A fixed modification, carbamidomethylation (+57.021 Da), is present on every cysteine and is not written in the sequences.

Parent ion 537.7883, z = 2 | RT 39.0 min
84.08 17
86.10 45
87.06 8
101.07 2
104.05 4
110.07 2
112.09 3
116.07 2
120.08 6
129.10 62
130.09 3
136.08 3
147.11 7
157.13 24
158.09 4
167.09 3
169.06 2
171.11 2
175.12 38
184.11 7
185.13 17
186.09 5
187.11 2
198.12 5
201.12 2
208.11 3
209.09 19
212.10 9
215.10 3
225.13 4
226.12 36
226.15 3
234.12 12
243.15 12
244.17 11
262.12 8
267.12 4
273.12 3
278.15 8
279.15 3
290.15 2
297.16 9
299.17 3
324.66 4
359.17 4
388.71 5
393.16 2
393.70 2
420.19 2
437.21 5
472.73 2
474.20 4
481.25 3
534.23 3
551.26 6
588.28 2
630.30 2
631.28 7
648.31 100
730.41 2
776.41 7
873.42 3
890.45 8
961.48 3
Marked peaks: y1 175.12 | y2 290.15 | y3 437.21 | y4 551.26 | y5 648.31 | y5²⁺ 324.66 | y6 776.41 | y6²⁺ 388.71 | y7 890.45 | y8 961.48 | y8²⁺ 481.25 | b2 185.13 | b3 299.17 | y1-NH3 158.09 | y2-NH3 273.12 | y3-NH3 420.19 | y4-NH3 534.23 | y5-H2O 630.30 | y5-NH3 631.28 | y7-NH3 873.42 | y8-NH3²⁺ 472.73 | a2 157.13 | internal PN-CO 184.11 | internal AN 186.09 | internal PN 212.10 | internal KP 226.15 | internal NF-CO 234.12 | internal NK 243.15 | internal NF 262.12 | internal PNF 359.17 | internal PNFD 474.20 | immonium K-NH3 84.08 | immonium L/I 86.10 | immonium N 87.06 | immonium R-NH3 112.09 | immonium F 120.08
ID: LANKPNFDR - firm, 99%
PTMs: none | Calculated monoisotopic mass: 1073.5618 Da | Share of listed intensity explained: 65% | Cleavages seen: 8 of 8 | Source protein: 2,3-bisphosphoglycerate-independent phosphoglycerate mutase (gpmI, P64269) | Position in protein: 27-35

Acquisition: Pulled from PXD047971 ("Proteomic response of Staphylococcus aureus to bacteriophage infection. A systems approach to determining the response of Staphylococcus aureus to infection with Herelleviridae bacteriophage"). The sample was obtained from Staphylococcus aureus. The study asks how a phage-resistant clinical Staphylococcus aureus strain of sequence type 239 responds to infection with a Herelleviridae phage. Exponential cultures were either infected with phage vB_SauM-515A1 at MOI 10 or left uninfected for 30 min, in three biological replicates, and analysed by proteomics alongside transcriptomics. Experimental condition: strain: SA191REV (sequence type 239); material: cells; medium: LB. The protease used was trypsin. The measurements were made on Q Exactive HF.